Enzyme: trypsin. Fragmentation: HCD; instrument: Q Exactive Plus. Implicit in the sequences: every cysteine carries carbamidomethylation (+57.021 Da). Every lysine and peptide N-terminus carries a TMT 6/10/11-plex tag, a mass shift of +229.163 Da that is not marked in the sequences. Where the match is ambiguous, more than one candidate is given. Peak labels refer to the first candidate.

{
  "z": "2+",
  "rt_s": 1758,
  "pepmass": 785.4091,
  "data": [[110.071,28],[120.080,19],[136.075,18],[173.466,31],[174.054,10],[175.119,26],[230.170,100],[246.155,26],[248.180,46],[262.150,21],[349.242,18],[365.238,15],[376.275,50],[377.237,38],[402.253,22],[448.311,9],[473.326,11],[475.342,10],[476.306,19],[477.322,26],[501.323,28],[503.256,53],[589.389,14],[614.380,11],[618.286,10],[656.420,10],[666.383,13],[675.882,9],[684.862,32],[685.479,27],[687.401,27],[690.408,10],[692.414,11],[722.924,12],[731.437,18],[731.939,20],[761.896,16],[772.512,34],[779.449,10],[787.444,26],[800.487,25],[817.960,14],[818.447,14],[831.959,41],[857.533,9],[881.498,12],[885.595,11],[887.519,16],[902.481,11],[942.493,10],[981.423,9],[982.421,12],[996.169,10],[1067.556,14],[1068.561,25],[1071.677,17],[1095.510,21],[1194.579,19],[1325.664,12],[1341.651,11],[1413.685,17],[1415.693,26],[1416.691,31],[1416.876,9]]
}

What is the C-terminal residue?
R, that is, arginine.

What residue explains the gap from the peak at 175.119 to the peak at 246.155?
Gap of 71.036 observed, consistent with residue mass 71.037 for alanine (A).

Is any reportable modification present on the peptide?
No, none.

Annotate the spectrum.
175.119 → y1
246.155 → y2
503.256 → y5
618.286 → y6
981.423 → y9
377.237 → b1
476.306 → b2
589.389 → b3
1067.556 → b7
349.242 → a1
448.311 → a2
120.080 → immonium F
230.170 → tag ion

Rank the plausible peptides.
FVLSFEDGAEAR - 99%

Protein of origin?
Uncharacterized protein (CTHT_0032730, G0S596, Chaetomium thermophilum), residues 526 to 537.